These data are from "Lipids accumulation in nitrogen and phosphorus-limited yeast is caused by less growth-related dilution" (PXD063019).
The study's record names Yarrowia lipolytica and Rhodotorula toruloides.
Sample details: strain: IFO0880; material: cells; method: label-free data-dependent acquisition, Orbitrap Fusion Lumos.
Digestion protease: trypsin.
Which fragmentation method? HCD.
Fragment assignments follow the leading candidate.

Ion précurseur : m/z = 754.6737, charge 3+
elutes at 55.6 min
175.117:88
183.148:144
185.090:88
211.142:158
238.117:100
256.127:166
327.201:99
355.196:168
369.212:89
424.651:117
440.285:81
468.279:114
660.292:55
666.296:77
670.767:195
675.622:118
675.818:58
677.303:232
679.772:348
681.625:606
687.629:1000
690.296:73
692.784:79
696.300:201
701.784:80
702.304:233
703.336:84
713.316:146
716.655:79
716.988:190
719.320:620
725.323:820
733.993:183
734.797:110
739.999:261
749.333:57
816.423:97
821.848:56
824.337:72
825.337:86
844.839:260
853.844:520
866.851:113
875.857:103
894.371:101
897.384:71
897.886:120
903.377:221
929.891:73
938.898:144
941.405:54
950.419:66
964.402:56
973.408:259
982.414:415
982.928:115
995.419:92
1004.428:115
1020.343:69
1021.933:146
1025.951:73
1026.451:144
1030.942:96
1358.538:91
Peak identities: y1 +R at 175.117 | y6 at 677.303 | y7 +M[Oxidation] at 824.337 | y16 2+ at 897.886 | y18 2+ +AV at 982.928 | y19 2+ +S at 1026.451 | b2 +IP at 211.142 | b4 +SA at 369.212 | b5 +V at 468.279 | b8 +GYQ at 816.423 | y17-NH3 2+ at 938.898 | a2 at 183.148 | a5 at 440.285
Call: IPSAVGYQPTLATDM[Oxidation]GGMQER, carrying an aluminium ion in place of three protons (+23.958 Da) at an undetermined site (prob. 40%)
Observed mass: 2260.999 Da